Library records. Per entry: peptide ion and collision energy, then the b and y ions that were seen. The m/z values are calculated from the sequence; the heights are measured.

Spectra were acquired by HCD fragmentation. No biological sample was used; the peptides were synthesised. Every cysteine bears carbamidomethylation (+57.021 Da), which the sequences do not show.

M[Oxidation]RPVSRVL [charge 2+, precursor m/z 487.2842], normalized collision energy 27
132.102 ... 12 <y1>
231.170 ... 6 <y2>
304.144 ... 19 <b2>
335.716 ... 13 <y6++>
372.203 ... 38 <b6++>
413.767 ... 5 <y7++>
421.737 ... 14 <b7++>
474.303 ... 5 <y4>
500.265 ... 5 <b4>
587.297 ... 4 <b5>
670.425 ... 100 <y6>

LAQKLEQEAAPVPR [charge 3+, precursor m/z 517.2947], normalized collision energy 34
175.119 ... 5 <y1>
185.128 ... 14 <b2>
234.650 ... 20 <y4++>
270.169 ... 2 <y5++>
272.172 ... 26 <y2>
313.187 ... 4 <b3>
371.240 ... 7 <y3>
406.237 ... 3 <b7++>
441.282 ... 4 <b4>
468.293 ... 100 <y4>
470.759 ... 5 <b8++>
539.330 ... 33 <y5>
554.366 ... 3 <b5>
610.367 ... 27 <y6>
619.349 ... 5 <y11++>
683.409 ... 6 <b6>
718.896 ... 3 <y13++>
739.410 ... 12 <y7>
811.467 ... 5 <b7>
867.468 ... 5 <y8>
940.510 ... 5 <b8>
996.511 ... 7 <y9>
1011.547 ... 1 <b9>
1109.595 ... 7 <y10>
1237.690 ... 2 <y11>

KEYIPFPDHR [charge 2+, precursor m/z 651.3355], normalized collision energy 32
175.119 ... 10 <y1>
258.145 ... 14 <b2>
312.178 ... 70 <y2>
384.693 ... 3 <y6++>
421.208 ... 10 <b3>
524.258 ... 8 <y4>
534.292 ... 19 <b4>
671.326 ... 3 <y5>
768.379 ... 100 <y6>
778.413 ... 1 <b6>
881.463 ... 9 <y7>
990.493 ... 6 <b8>
1044.526 ... 15 <y8>
1173.569 ... 9 <y9>

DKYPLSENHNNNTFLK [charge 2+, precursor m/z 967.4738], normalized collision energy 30
147.113 ... 6 <y1>
244.129 ... 20 <b2>
260.197 ... 10 <y2>
407.193 ... 31 <b3>
407.265 ... 8 <y3>
508.313 ... 2 <y4>
617.329 ... 3 <b5>
622.356 ... 2 <y5>
659.313 ... 3 <y11++>
704.361 ... 2 <b6>
764.381 ... 100 <y13++>
837.879 ... 10 <b14++>
845.913 ... 36 <y14++>
850.442 ... 7 <y7>
894.421 ... 10 <b15++>
909.960 ... 13 <y15++>
987.501 ... 3 <y8>
1084.506 ... 3 <b9>
1101.544 ... 9 <y9>
1230.586 ... 3 <y10>
1317.618 ... 11 <y11>
1527.755 ... 30 <y13>

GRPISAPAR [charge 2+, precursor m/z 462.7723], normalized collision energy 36
175.119 ... 34 <y1>
214.130 ... 35 <b2>
340.198 ... 2 <b7++>
343.209 ... 6 <y3>
356.211 ... 12 <y7++>
414.246 ... 6 <y4>
424.267 ... 1 <b4>
434.262 ... 2 <y8++>
501.278 ... 34 <y5>
511.299 ... 5 <b5>
582.336 ... 26 <b6>
614.362 ... 11 <y6>
711.415 ... 100 <y7>
750.426 ... 11 <b8>

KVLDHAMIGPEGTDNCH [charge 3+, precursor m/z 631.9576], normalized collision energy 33
156.077 ... 100 <y1>
228.171 ... 3 <b2>
297.174 ... 33 <b5++>
316.107 ... 18 <y2>
332.692 ... 44 <b6++>
341.255 ... 3 <b3>
352.127 ... 3 <y6++>
398.213 ... 17 <b7++>
430.150 ... 18 <y3>
454.755 ... 3 <b8++>
456.282 ... 8 <b4>
465.175 ... 31 <y8++>
483.265 ... 4 <b9++>
493.685 ... 7 <y9++>
531.792 ... 2 <b10++>
545.177 ... 14 <y4>
593.341 ... 17 <b5>
646.225 ... 8 <y5>
664.378 ... 20 <b6>
703.246 ... 43 <y6>
795.418 ... 25 <b7>
832.289 ... 17 <y7>
908.502 ... 12 <b8>
929.342 ... 14 <y8>
965.524 ... 8 <b9>
986.363 ... 20 <y9>
1099.447 ... 4 <y10>
1230.488 ... 1 <y11>

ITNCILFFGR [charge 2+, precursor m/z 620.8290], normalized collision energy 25
175.119 ... 3 <y1>
215.139 ... 35 <b2>
232.140 ... 23 <y2>
329.182 ... 7 <b3>
379.209 ... 32 <y3>
456.742 ... 6 <y7++>
489.213 ... 20 <b4>
513.763 ... 24 <y8++>
526.277 ... 70 <y4>
564.287 ... 21 <y9++>
602.297 ... 15 <b5>
639.361 ... 100 <y5>
715.381 ... 5 <b6>
752.445 ... 48 <y6>
862.449 ... 2 <b7>
912.476 ... 39 <y7>
1026.519 ... 69 <y8>
1127.567 ... 25 <y9>

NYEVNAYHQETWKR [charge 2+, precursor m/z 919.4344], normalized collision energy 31
175.119 ... 53 <y1>
278.114 ... 99 <b2>
303.214 ... 16 <y2>
407.156 ... 100 <b3>
489.293 ... 11 <y3>
492.754 ... 8 <y7++>
506.225 ... 24 <b4>
590.341 ... 28 <y4>
609.804 ... 11 <y9++>
666.826 ... 34 <y10++>
691.305 ... 27 <b6>
716.360 ... 40 <y11++>
719.383 ... 30 <y5>
780.881 ... 36 <y12++>
847.442 ... 59 <y6>
862.413 ... 18 <y13++>
984.501 ... 94 <y7>
991.427 ... 11 <b8>
1119.485 ... 13 <b9>
1147.564 ... 64 <y8>
1218.601 ... 43 <y9>
1248.528 ... 8 <b10>
1332.644 ... 90 <y10>
1431.713 ... 25 <y11>
1560.755 ... 20 <y12>

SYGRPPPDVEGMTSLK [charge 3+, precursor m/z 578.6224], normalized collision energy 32
147.113 ... 13 <y1>
251.103 ... 14 <b2>
260.197 ... 9 <y2>
281.143 ... 12 <b5++>
329.669 ... 18 <b6++>
347.229 ... 13 <y3>
378.195 ... 4 <b7++>
435.709 ... 6 <b8++>
448.277 ... 14 <y4>
464.225 ... 26 <b4>
485.243 ... 10 <b9++>
490.242 ... 1 <y9++>
538.768 ... 2 <y10++>
549.764 ... 5 <b10++>
561.278 ... 5 <b5>
579.317 ... 21 <y5>
587.295 ... 10 <y11++>
635.821 ... 11 <y12++>
636.339 ... 63 <y6>
658.331 ... 2 <b6>
713.872 ... 1 <y13++>
742.382 ... 100 <y14++>
755.383 ... 3 <b7>
765.381 ... 45 <y7>
823.914 ... 9 <y15++>
864.450 ... 14 <y8>
870.410 ... 75 <b8>
969.479 ... 12 <b9>
979.477 ... 10 <y9>
1076.529 ... 8 <y10>
1155.543 ... 1 <b11>
1270.635 ... 6 <y12>

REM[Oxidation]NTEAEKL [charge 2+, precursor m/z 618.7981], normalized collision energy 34
132.102 ... 2 <y1>
260.197 ... 42 <y2>
286.151 ... 2 <b2>
324.642 ... 4 <b5++>
389.163 ... 2 <b6++>
389.239 ... 6 <y3>
424.682 ... 2 <b7++>
433.186 ... 2 <b3>
460.277 ... 5 <y4>
547.229 ... 4 <b4>
553.251 ... 2 <b9++>
648.277 ... 10 <b5>
777.320 ... 41 <b6>
848.357 ... 42 <b7>
977.399 ... 100 <b8>

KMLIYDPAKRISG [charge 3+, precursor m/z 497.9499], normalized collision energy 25
260.143 ... 3 <b2>
364.724 ... 100 <y7++>
373.227 ... 2 <b3>
422.238 ... 2 <y8++>
432.257 ... 1 <y4>
486.311 ... 3 <b4>
503.769 ... 6 <y9++>
560.311 ... 10 <y10++>
616.854 ... 40 <y11++>
631.389 ... 3 <y6>
682.374 ... 52 <y12++>
728.441 ... 6 <y7>
764.401 ... 21 <b6>
843.468 ... 1 <y8>
1006.532 ... 2 <y9>

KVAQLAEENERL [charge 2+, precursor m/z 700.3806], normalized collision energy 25
228.171 ... 22 <b2>
288.203 ... 11 <y2>
299.208 ... 12 <b3>
427.266 ... 7 <b4>
531.289 ... 13 <y4>
540.350 ... 27 <b5>
611.388 ... 12 <b6>
634.833 ... 22 <b11++>
636.333 ... 7 <y11++>
660.331 ... 20 <y5>
740.430 ... 12 <b7>
789.374 ... 31 <y6>
860.411 ... 100 <y7>
973.495 ... 58 <y8>
1101.553 ... 32 <y9>
1172.591 ... 97 <y10>
1271.659 ... 30 <y11>